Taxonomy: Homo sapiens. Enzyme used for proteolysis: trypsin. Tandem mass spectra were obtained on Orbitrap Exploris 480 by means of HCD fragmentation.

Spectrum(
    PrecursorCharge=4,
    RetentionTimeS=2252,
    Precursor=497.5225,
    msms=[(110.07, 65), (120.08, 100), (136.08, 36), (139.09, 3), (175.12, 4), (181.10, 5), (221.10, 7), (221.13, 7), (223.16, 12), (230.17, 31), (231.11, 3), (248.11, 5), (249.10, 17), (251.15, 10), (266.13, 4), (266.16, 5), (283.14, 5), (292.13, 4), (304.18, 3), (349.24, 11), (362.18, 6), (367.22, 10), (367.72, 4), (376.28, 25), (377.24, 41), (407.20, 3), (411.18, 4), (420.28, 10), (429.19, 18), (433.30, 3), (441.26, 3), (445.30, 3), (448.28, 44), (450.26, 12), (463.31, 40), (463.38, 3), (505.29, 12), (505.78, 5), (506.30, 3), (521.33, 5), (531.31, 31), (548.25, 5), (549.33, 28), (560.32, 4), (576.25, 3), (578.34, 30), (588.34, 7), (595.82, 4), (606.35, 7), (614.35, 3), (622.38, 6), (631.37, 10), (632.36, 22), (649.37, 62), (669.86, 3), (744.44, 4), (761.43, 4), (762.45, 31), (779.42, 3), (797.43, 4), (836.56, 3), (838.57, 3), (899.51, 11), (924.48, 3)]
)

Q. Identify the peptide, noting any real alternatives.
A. (+229.16)-FATTFYQHLADSK(+229.16) - 99%

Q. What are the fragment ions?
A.
110.07,H immonium
120.08,F immonium
136.08,Y immonium
223.16,y2-H2O^2
230.17,intact tag
251.15,HL internal
266.13,QH internal
292.13,YQ internal
349.24,a1
376.28,y1
377.24,b1
420.28,a2
429.19,YQH internal
441.26,y6-H2O^2
445.30,y2-H2O
448.28,b2
450.26,y6^2
463.31,y2
505.29,y7-H2O^2
505.78,y7-NH3^2
521.33,a3
531.31,b3-H2O
549.33,b3
560.32,y3-H2O
576.25,FYQH internal
578.34,y3
595.82,y8^2
631.37,y4-H2O
632.36,b4-H2O
649.37,y4
762.45,y5
779.42,b5-H2O
797.43,b5
899.51,y6